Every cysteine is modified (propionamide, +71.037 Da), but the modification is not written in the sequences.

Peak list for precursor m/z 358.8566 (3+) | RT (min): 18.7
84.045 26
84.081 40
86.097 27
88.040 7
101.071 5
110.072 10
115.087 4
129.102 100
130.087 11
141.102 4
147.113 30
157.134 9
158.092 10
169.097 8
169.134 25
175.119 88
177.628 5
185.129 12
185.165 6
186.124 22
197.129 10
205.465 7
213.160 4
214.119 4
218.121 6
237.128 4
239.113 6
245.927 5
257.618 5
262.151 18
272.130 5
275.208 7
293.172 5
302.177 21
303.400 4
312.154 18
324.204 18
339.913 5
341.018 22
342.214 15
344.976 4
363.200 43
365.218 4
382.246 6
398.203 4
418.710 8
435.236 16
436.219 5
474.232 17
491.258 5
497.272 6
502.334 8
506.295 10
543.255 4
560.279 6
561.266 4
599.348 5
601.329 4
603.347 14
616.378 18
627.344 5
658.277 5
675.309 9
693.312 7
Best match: GKPVDSQTSR
Match probability: 0.98
PTMs: none | Elemental formula: C43H75N15O17 | Monoisotopic mass: 1073.5465 Da | Intensity explained: 42% | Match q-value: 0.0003 | Taxon: Homo sapiens | Precursor neutral mass: 1073.548 Da | Order not fixed by the main ion series: G1-K2, P3-V4
Peak identities: 175.12: y1, 262.15: y2, 363.20: y3, 491.26: y4, 693.31: y6, 186.12: b2, 382.25: b4, 497.27: b5, 158.09: y1-NH3, 474.23: y4-NH3, 237.13: y4-H2O 2+, 560.28: y5-H2O, 561.27: y5-NH3, 675.31: y6-H2O, 436.22: y8-H2O 2+, 169.10: b2-NH3, 365.22: b4-NH3, 398.20: b8-H2O 2+, 312.15: internal-PVD, 84.05: imm Q-NH3, 84.08: imm K-NH3, 88.04: imm D, 101.07: imm Q

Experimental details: Organism(s): Homo sapiens. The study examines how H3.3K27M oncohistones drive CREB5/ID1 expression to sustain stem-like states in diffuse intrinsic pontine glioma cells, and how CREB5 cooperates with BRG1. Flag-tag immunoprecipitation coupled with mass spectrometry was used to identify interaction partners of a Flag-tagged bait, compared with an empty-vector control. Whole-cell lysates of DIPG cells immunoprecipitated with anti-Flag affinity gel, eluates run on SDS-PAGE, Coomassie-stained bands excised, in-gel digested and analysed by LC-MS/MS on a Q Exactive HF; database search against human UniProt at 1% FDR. Recorded for this sample: material: anti-Flag immunoprecipitate from whole-cell lysate; extract: Flag affinity pull-down, SDS-PAGE gel bands. Protein digestion was performed with trypsin. Fragmentation: HCD; instrument: Q Exactive HF.